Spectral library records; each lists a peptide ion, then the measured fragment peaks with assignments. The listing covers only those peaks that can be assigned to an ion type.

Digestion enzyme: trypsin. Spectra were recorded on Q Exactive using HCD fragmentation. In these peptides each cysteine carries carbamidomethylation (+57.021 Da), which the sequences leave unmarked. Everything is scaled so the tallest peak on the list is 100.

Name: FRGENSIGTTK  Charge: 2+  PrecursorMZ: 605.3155
	(84.045 4.6) "E-18 immonium"
	(84.081 70.3) "K-17 immonium"
	(86.097 48.2) "L/I immonium"
	(101.108 7.4) "K immonium"
	(120.081 24.5) "F immonium"
	(129.102 100.0) "y1-18"
	(130.086 59.7) "y1-17"
	(141.066 5.0) "int GT-18"
	(147.113 93.7) "y1"
	(159.076 7.4) "int GT"
	(230.150 25.1) "y2-18"
	(231.134 4.3) "y2-17"
	(248.160 79.5) "y2"
	(287.150 19.7) "b2-17"
	(304.177 12.3) "b2"
	(337.157 3.9) "b6-18(2+)"
	(337.649 4.3) "b6-17(2+)"
	(346.161 4.7) "b6(2+)"
	(349.208 17.0) "y3"
	(388.218 15.1) "y4-18"
	(406.229 30.9) "y4"
	(490.242 7.9) "b4"
	(523.258 12.6) "b10-18(2+)"
	(596.310 55.7) "parent-18(2+)"
	(663.317 7.9) "a6"
	(673.305 5.2) "b6-18"
	(691.315 35.8) "b6"
	(720.388 6.1) "y7"
	(776.404 27.2) "a7"
	(804.400 33.8) "b7"
	(861.421 31.9) "b8"
	(906.452 15.3) "y9"
	(934.475 20.2) "a9"
	(944.459 17.5) "b9-18"
	(962.470 29.1) "b9"
	(1035.521 19.2) "a10"
	(1045.507 9.6) "b10-18"
	(1063.517 17.2) "b10"
Posterior probability: 0.99

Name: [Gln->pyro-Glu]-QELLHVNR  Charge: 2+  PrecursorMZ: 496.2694
	(72.081 8.2) "V immonium"
	(84.045 4.4) "a1"
	(86.097 100.0) "L/I immonium"
	(101.071 1.8) "Q immonium"
	(110.072 31.9) "H immonium"
	(112.087 3.1) "R-17 immonium"
	(158.092 2.2) "y1-17"
	(175.119 15.2) "y1"
	(209.140 2.3) "int HV-28"
	(223.155 2.3) "int LH-28"
	(237.134 4.1) "int HV"
	(251.150 3.1) "int LH"
	(263.148 29.2) "y4(2+)"
	(272.135 2.3) "y2-17"
	(289.162 11.6) "y2"
	(319.690 8.4) "y5(2+)"
	(326.171 3.0) "a3"
	(354.165 5.6) "b3"
	(376.233 2.3) "y6(2+)"
	(388.230 22.6) "y3"
	(508.260 2.6) "y4-17"
	(525.289 31.0) "y4"
	(576.315 2.7) "a5"
	(604.308 5.3) "b5"
	(638.373 6.8) "y5"
Posterior probability: 0.99